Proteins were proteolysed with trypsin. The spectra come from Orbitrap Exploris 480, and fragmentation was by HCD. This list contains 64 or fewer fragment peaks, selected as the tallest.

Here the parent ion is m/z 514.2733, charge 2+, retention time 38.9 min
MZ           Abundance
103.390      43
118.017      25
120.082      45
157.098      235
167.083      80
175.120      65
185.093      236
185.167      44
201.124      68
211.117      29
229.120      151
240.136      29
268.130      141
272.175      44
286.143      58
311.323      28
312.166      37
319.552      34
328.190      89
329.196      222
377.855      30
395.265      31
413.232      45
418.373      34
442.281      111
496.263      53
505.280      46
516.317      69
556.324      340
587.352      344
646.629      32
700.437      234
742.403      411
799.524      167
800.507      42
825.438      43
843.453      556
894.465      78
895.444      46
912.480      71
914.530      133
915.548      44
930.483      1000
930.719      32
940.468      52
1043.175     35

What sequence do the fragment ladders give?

At charge 2+, a precursor m/z of 514.2733 gives a neutral mass of 1026.532 Da.

Series: y; read from: C-terminus; start: water plus a proton (19.018):
y1 175.120: +156.102 = R
y2 272.175: +97.055 = P
y3 329.196: +57.021 = G
y4 442.281: +113.085 = L/I
y5 556.324: +114.043 = N
y6 742.403: +186.079 = W
y7 843.453: +101.050 = T
y8 930.483: +87.030 = S
Going from the last y ion to the whole peptide (MH+): 97.06 = P

From a start of one proton (1.007), the b ions read from the N-terminal end:
b2 185.093: +184.086 = a gap that fits P + S (order open)
b3 286.143: +101.050 = T

Spectrum assigned to PSTWNLGPR (calc. 1026.525 Da). The mass differences alone cannot distinguish L from I.

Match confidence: very strong, 99%
Explained peaks: 157.098 is a2, 167.083 is b2-H2O, 175.120 is y1, 185.093 is b2, 268.130 is b3-H2O, 272.175 is y2, 286.143 is b3, 312.166 is y3-NH3, 329.196 is y3, 442.281 is y4, 556.324 is y5, 742.403 is y6, 825.438 is y7-H2O, 843.453 is y7, 912.480 is y8-H2O, 930.483 is y8